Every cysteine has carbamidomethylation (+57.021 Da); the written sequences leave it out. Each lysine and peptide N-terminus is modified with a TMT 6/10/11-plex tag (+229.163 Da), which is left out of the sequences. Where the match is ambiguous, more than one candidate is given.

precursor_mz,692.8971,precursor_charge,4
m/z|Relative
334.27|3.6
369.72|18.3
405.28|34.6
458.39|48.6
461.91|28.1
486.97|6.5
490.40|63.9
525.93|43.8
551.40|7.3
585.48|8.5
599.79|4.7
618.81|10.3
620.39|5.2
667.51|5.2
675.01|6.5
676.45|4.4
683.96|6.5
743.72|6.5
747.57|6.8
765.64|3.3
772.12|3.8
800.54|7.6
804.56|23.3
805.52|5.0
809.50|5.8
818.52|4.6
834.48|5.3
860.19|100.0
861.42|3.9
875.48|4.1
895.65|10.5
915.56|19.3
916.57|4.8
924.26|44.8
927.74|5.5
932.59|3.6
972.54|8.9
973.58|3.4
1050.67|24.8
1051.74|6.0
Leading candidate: TPPAAAALGAPPPLVTAAGPPTPPGPPR
Conf.: fairly confident
Calculated mass: 2767.5588 Da
Precursor mass error: +0.2 ppm
Bonds covered: 10 of 27
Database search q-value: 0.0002
From protein: Fibrosin-1-like protein (FBRSL1, Q9HCM7)
Position in protein: 989-1016
Species: Homo sapiens
Labelled peaks:
- 369.72: b6++
- 405.28: b7++
- 458.39: y9++
- 461.91: b8++
- 486.97: y10++
- 490.40: b9++
- 525.93: b10++
- 620.39: y6
- 667.51: b5
- 800.54: y8-H2O
- 809.50: b7
- 818.52: y8
- 860.19: y18++
- 895.65: y19++
- 915.56: y9
- 916.57: y9 iso1
- 924.26: y20++
- 927.74: b19++
- 972.54: y10
- 973.58: y10 iso1
- 1050.67: b10

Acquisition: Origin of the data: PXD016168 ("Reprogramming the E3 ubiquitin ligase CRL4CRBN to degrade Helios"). The biological material was derived from Homo sapiens. Experimental condition: run type: fraction series; strain: Jurkat; material: cells; health: T-cell acute lymphoblastic leukemia cell line; time: 4 hours; tmt channels: vehicle (DMSO) x3, ALV1 1 µM, ALV2 1 µM; fraction: 15. Cleavage enzyme: trypsin. Instrument: Orbitrap Fusion Lumos (fragmentation by CID). Low-resolution MS/MS; allow 0.5 m/z on fragment masses.